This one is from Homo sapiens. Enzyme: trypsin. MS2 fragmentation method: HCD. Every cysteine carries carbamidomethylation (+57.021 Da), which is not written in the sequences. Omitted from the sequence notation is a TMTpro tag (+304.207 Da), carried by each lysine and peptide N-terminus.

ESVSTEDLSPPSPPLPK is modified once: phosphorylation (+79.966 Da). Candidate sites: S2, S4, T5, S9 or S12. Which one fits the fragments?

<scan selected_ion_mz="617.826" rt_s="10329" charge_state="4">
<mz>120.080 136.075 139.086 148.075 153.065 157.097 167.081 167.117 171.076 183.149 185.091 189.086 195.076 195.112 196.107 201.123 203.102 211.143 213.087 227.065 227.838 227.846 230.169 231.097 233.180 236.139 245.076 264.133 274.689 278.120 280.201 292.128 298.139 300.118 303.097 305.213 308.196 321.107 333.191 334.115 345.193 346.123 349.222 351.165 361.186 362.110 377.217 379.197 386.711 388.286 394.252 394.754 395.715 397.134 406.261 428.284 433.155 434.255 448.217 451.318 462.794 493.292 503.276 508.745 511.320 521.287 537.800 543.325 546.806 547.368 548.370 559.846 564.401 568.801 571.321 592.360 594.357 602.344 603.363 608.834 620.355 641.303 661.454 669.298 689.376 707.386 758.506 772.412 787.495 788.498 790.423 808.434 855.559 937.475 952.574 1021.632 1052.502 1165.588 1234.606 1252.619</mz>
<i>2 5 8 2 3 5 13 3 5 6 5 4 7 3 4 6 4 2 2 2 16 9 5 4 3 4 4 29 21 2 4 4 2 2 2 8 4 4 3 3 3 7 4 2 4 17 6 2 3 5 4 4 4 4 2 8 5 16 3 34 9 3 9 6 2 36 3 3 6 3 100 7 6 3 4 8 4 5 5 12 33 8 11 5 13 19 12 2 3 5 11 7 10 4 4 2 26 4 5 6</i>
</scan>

Fits S12, not S9: y8(2+) at 608.834 and b9 at 1252.619. The assignment to S12 agrees with y8(2+) at 608.834, b5 at 808.434 and b7 at 1052.502, while the assignment to T5 does not. Modification at S12 explains y8(2+) at 608.834, b4 at 707.386 and b7 at 1052.502; modification at S4 does not. The site is S12: ESVSTEDLSPPS(+79.97)PPLPK.

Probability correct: 99%
Peak assignments: 451.32: y1 | 548.37: y2 | 274.69: y2(2+) | 661.45: y3 | 758.51: y4 | 855.56: y5 | 428.28: y5(2+) | 608.83: y8(2+) | 434.26: b1 | 521.29: b2 | 620.36: b3 | 707.39: b4 | 808.43: b5 | 937.48: b6 | 1052.50: b7 | 1165.59: b8 | 1252.62: b9 | 462.79: y6-H3PO4(2+) | 1021.63: y7-H3PO4 | 511.32: y7-H3PO4(2+) | 559.85: y8-H3PO4(2+) | 603.36: y9-H3PO4(2+) | 503.28: b2-H2O | 602.34: b3-H2O | 689.38: b4-H2O | 790.42: b5-H2O | 1234.61: b9-H2O | 406.26: a1 | 493.29: a2 | 592.36: a3 | 157.10: int SP-CO | 167.08: int SP-H2O | 167.12: int PP-CO | 171.08: int ST-H2O | 183.15: int PL-CO | 185.09: int SP | 189.09: int ST | 195.11: int PP | 201.12: int LS | 203.10: int TE-CO | 211.14: int PL | 213.09: int TE-H2O | 227.07: int ED-H2O | 231.10: int TE | 245.08: int ED | 308.20: int PPL | 346.12: int TED | 362.11: int PPS(+79.97) | 433.16: int STED | 669.30: int PPS(+79.97)PPL | 305.21: intact tag